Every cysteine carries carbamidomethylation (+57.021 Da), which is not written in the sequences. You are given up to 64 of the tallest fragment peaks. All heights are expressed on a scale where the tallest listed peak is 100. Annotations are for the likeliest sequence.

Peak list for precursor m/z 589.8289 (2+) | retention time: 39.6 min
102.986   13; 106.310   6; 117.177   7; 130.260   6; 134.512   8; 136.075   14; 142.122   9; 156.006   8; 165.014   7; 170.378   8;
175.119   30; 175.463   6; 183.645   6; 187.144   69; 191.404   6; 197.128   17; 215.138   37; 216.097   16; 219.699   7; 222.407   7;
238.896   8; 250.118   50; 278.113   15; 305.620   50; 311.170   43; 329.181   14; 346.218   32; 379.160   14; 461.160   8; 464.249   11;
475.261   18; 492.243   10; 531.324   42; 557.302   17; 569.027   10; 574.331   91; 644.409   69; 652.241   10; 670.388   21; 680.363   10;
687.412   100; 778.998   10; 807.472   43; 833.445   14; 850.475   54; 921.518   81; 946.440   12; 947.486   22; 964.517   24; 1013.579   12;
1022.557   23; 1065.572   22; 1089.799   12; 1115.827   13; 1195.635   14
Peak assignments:
136.075 immonium Y
175.119 y1
187.144 a2
197.128 b2-H2O
215.138 b2
216.097 internal TN
250.118 internal NY-CO
278.113 internal NY
311.170 b3-H2O
329.181 b3
346.218 y2
379.160 internal TNY
464.249 a4
475.261 y3
492.243 b4
557.302 y4-NH3
574.331 y4
670.388 y5-NH3
687.412 y5
833.445 b7
850.475 y6
947.486 y7-NH3
964.517 y7
1065.572 y8
Best candidate: ITNYIVEK(carb)R, probability 90%
PTMs: carbamylation on K8
Chemical formula: C52H87N15O16
Calculated mass: 1177.6455 Da
Explained intensity: 59%
Cleavages seen: 8 of 8
Source protein: Titin (Ttn, A2ASS6)
Protein's organism: Mus musculus

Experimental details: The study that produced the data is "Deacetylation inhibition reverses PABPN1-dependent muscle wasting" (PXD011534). Species of origin: Mus musculus. Sample details: genotype: PABPN1 knockdown (shRNA); extract: acetyl-lysine peptide enrichment. Protease for the digest: trypsin. Acquisition instrument: Q Exactive.